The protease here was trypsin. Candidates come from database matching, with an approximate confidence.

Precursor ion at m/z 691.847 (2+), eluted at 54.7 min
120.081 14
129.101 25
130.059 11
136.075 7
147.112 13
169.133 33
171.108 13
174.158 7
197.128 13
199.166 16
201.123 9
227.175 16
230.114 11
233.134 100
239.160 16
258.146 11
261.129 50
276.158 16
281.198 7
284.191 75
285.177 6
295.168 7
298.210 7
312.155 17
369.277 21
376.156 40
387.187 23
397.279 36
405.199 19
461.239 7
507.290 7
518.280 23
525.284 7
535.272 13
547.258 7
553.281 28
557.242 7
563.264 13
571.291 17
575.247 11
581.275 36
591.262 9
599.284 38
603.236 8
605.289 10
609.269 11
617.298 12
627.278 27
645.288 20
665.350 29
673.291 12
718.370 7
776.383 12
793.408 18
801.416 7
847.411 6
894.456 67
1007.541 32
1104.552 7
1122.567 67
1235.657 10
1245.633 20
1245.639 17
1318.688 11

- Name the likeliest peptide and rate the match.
  M[Oxidation]LDITQFIEEK (0.99)

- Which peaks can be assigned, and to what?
  233.134 a2, 894.456 y7, 1122.567 y9, 261.129 b2, 376.156 b3, 1007.541 y8, 665.350 y5, 553.281 y9-NH3^2, 129.101 y1-H2O, 518.280 y4, 387.187 y3-H2O, 405.199 y3, 793.408 y6, 312.155 b3-CH4SO, 276.158 y2, 120.081 Imm-F, 147.112 y1, 197.128 b2-CH4SO, 776.383 y6-NH3, 230.114 int TQ, 258.146 y2-H2O, 1235.657 y10, 801.416 b7-CH4SO, 1104.552 y9-H2O, 847.411 b7-H2O

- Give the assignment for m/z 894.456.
  m/z 894.456 represents y7, namely the last 7 residues (TQFIEEK), charge 1+.